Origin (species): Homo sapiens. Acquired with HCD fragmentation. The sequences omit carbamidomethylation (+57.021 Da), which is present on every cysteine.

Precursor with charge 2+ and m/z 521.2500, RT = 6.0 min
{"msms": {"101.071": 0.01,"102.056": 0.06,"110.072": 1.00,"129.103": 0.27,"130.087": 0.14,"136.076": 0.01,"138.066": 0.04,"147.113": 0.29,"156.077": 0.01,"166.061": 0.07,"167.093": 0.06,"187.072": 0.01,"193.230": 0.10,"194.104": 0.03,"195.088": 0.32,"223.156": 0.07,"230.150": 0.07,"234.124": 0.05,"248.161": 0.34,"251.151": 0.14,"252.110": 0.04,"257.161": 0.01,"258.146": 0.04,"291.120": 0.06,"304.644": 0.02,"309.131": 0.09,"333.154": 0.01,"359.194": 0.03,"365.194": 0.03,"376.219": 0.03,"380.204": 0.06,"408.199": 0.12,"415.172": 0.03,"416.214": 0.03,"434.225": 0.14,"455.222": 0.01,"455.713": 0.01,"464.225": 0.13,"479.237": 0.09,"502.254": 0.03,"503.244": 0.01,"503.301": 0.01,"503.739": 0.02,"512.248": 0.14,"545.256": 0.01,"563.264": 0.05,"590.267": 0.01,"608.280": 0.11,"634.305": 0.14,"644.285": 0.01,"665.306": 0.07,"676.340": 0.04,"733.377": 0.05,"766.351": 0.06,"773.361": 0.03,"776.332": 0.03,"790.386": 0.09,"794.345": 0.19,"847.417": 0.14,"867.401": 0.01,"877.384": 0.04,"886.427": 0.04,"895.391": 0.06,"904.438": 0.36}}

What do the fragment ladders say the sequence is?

Precursor neutral mass is 1040.485 Da (m/z 521.2500, charge state 2+).

y series read C-terminus first; origin at water plus a proton (19.018):
y1 147.113: +128.095 = K
y2 248.161: +101.048 = T
y? 434.225: +186.064 = a gap that fits W, or A + D, or E + G (order open)
y? 563.264: +129.039 = E
y? 634.305: +71.041 = A
y? 733.377: +99.072 = V
y? 847.417: +114.040 = N
y? 904.438: +57.021 = G
MH+ exceeds the last y ion by 137.05, corresponding to H

b ladder, starting at 1.007 for a proton, read from the N-terminus:
b2 195.088: +194.081 = a gap that fits G + H (order open)
b3 309.131: +114.043 = N
b4 408.199: +99.068 = V
b5 479.237: +71.038 = A
b6 608.280: +129.043 = E
b7 665.306: +57.026 = G
b8 794.345: +129.039 = E
b9 895.391: +101.046 = T
Taking water and the last b ion from MH+ leaves 128.09 = K

The peptide matched here is HGNVAEGETK; its mass is calculated as 1040.489 Da.

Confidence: 90%
Peaks accounted for: 147.113 is y1; 248.161 is y2; 434.225 is y4; 563.264 is y5; 634.305 is y6; 733.377 is y7; 847.417 is y8; 904.438 is y9; 195.088 is b2; 309.131 is b3; 408.199 is b4; 479.237 is b5; 608.280 is b6; 304.644 is b6(2+); 665.306 is b7; 333.154 is b7(2+); 794.345 is b8; 895.391 is b9; 129.103 is y1-H2O; 130.087 is y1-NH3; 230.150 is y2-H2O; 359.194 is y3-H2O; 416.214 is y4-H2O; 545.256 is y5-H2O; 886.427 is y9-H2O; 291.120 is b3-H2O; 590.267 is b6-H2O; 776.332 is b8-H2O; 877.384 is b9-H2O; 167.093 is a2; 380.204 is a4; 766.351 is a8; 867.401 is a9; 512.248 is prec-H2O(2+); 187.072 is internal EG; 102.056 is imm E; 110.072 is imm H